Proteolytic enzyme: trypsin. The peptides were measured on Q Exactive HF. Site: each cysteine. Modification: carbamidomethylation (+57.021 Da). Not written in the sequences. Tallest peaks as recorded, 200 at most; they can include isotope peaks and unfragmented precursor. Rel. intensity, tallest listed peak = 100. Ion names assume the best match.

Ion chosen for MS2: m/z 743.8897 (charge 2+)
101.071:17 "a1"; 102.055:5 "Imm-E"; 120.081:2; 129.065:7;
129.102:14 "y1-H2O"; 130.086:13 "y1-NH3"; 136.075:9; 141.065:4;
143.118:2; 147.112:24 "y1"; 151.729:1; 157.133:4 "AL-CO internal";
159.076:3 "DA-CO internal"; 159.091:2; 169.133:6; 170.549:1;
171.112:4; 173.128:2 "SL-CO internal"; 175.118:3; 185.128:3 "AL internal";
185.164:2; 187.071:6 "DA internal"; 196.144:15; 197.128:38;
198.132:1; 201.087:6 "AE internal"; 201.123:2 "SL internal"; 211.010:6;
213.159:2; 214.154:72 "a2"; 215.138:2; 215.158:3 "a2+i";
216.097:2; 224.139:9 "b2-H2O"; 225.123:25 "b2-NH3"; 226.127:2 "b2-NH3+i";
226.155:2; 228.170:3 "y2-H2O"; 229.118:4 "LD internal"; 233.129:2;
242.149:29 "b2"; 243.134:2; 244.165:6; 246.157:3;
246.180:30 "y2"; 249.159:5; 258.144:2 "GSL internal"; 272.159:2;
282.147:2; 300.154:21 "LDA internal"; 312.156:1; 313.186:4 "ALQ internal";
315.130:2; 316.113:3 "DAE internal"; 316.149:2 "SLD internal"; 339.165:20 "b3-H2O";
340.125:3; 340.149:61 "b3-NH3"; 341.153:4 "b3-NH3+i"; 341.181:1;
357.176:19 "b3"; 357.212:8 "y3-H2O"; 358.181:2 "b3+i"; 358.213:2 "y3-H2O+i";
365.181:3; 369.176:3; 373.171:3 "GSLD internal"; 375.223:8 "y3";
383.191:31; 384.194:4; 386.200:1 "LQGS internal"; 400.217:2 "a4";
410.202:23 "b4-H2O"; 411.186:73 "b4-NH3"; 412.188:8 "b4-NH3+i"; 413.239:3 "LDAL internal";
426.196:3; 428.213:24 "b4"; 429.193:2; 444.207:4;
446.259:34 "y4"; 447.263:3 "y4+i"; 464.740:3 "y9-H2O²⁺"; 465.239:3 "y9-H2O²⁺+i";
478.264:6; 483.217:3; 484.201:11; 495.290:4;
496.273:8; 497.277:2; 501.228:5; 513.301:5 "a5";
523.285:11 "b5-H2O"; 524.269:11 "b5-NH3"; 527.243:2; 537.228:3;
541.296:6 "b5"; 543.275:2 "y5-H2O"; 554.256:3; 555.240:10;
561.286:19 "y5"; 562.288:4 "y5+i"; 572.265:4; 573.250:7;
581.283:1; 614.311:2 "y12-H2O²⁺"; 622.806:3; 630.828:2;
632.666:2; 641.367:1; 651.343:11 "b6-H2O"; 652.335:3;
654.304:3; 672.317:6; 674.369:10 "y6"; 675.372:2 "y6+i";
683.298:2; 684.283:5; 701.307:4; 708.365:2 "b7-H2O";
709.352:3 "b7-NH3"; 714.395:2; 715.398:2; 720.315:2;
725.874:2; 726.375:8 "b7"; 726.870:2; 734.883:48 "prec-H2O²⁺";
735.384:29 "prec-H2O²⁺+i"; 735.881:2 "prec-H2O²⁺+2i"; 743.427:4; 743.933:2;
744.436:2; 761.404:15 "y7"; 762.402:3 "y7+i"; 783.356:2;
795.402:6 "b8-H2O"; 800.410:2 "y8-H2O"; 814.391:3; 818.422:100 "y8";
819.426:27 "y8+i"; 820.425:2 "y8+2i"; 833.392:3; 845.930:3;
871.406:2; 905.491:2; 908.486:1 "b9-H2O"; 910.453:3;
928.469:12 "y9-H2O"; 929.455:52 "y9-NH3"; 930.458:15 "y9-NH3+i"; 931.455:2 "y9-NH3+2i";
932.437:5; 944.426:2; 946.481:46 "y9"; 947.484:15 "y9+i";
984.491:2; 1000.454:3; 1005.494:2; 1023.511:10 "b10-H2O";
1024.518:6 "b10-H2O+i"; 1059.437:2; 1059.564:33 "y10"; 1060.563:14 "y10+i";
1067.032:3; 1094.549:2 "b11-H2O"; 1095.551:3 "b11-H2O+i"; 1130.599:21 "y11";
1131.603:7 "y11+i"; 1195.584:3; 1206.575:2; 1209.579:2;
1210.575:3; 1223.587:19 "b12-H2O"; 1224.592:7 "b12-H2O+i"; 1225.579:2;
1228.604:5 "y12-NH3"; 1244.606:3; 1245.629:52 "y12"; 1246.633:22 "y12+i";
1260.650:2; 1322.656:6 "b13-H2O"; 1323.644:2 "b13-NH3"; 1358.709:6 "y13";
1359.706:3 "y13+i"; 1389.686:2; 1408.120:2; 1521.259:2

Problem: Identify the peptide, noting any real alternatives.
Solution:
* QLDALQGSLDAEVK (confidence 0.99)

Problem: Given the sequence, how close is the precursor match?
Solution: Calc. m/z 743.8910, error -1.8 ppm.

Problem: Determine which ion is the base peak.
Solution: The signal at m/z 818.422 is annotated y8: the last 8 residues (GSLDAEVK), charge 1+.

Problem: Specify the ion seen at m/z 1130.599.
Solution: You are looking at y11 at m/z 1130.599, which corresponds to the last 11 residues (ALQGSLDAEVK), charge 1+.